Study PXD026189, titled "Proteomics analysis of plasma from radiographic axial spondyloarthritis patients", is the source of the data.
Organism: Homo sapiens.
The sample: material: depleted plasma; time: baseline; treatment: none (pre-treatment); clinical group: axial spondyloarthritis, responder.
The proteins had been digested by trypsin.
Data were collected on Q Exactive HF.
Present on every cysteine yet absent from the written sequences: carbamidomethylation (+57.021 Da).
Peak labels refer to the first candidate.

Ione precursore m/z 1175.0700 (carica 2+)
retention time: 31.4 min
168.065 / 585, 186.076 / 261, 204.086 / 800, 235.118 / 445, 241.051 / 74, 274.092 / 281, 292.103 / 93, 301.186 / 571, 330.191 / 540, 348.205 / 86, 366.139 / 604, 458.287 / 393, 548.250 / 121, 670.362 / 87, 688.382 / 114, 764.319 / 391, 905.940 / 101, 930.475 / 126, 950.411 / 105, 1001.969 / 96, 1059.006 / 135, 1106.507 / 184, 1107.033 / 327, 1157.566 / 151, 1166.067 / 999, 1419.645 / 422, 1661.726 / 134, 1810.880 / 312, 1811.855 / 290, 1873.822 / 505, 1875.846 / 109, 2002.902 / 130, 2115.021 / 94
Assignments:
y3	301.186
y5	548.250
y7	764.319
y9	950.411
y13	1419.645
y15	1661.726
y17	1873.822
y19	2115.021
b2	235.118
b3	348.205
b6	688.382
b8	930.475
b3-18	330.191
b4-18	458.287
b6-18	670.362
b10-17	1157.566
precursor-18^2	1166.067
Suggested sequence: HPLKPDNQPFPQSVSESCPGK
Posterior probability: 0.90
Competing matches: n/a
Modifications: only the fixed ones
Elemental formula: C102H157N29O33S
Theoretical neutral mass: 2348.1219 Da
Precursor mass error: +1.5 ppm
Share of listed intensity explained: 55%
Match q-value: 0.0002
Organism: Homo sapiens
Precursor neutral mass: 2348.125 Da